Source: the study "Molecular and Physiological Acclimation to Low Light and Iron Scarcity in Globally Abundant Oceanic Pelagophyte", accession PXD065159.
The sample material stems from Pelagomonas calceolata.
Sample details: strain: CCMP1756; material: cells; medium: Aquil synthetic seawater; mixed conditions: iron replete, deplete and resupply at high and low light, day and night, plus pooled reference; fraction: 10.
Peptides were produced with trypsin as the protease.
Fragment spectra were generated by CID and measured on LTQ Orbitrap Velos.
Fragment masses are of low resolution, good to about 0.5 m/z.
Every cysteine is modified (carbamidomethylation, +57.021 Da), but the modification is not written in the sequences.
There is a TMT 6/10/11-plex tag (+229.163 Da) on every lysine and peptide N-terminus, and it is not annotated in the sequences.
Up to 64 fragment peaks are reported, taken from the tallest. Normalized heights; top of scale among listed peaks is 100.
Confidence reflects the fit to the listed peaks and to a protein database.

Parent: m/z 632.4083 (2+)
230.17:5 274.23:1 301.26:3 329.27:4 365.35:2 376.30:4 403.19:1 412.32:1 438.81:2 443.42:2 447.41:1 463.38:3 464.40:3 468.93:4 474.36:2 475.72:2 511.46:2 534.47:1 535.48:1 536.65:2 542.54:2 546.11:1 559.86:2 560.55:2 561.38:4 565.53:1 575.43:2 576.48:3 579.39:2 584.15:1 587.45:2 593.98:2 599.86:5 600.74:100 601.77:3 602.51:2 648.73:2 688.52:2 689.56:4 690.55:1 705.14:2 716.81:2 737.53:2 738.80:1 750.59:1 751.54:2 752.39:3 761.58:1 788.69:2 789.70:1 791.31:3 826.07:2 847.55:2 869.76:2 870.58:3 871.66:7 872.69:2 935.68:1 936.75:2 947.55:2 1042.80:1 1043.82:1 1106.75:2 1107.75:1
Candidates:
- VM(ox)VLISK [0.90]
Molecular formula: C52[13C]8H108N10[15N]2O14S
Intensity explained: 11%
Species: Pelagomonas calceolata
Order not fixed by the main ion series: M2-V3
Annotation:
| m/z | ion |
|---|---|
| 301.26 | a1 |
| 329.27 | b1 |
| 376.30 | y1 |
| 463.38 | y2 |
| 576.48 | y3 |
| 688.52 | b4 |
| 689.56 | y4 |
| 690.55 | y4 iso1 |
| 870.58 | b6-H2O |